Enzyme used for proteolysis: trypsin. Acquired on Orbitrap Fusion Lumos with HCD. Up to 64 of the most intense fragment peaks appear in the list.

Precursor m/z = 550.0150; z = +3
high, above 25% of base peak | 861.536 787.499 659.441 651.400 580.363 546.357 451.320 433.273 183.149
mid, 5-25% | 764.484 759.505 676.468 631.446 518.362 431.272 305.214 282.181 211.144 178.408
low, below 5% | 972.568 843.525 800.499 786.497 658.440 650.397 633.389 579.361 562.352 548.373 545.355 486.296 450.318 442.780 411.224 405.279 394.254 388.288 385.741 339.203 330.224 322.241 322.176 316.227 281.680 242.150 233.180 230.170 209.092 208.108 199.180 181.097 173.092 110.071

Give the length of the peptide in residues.
A total of 9 residues.

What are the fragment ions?
183.149	int. PI-CO
211.144	int. PI
242.150	int. IQ
281.680	y2-H2O^2+
282.181	int. PIA
305.214	cleaved tag
339.203	int. IQP
405.279	a1
411.224	int. PIAE
431.272	y5^2+
433.273	b1
451.320	y1
486.296	y6-H2O^2+
518.362	a2
546.357	b2
562.352	y2-H2O
580.363	y2
631.446	a3
633.389	y3-H2O
651.400	y3
659.441	b3
759.505	a4
764.484	y4
787.499	b4
843.525	y5-H2O
861.536	y5
972.568	y6-NH3

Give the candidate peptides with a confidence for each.
[+304.2071]-QLIQPIAEK[+304.2071]
Confidence in the match: almost certain